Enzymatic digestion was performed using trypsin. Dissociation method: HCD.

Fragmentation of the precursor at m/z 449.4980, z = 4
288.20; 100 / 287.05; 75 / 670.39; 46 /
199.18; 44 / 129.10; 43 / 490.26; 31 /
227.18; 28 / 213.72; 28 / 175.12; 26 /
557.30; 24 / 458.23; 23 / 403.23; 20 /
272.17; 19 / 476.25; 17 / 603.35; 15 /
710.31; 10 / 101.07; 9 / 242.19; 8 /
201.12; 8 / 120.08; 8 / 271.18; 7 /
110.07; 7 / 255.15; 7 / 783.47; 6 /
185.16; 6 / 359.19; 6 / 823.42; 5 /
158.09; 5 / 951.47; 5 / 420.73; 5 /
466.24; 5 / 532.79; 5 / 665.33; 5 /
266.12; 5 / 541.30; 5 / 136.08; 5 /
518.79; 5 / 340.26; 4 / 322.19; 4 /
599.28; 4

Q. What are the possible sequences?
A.
  LKDELSHQLQLSDIR: confident, 98%

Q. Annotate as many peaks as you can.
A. immonium Q (101.07), immonium H (110.07), y1-NH3 (158.09), y1 (175.12), b2 (242.19), y2-NH3 (271.18), y2 (288.20), y3 (403.23), internal LSHQ (466.24), b8(2+) (476.25), y4 (490.26), b9(2+) (532.79), y5 (603.35)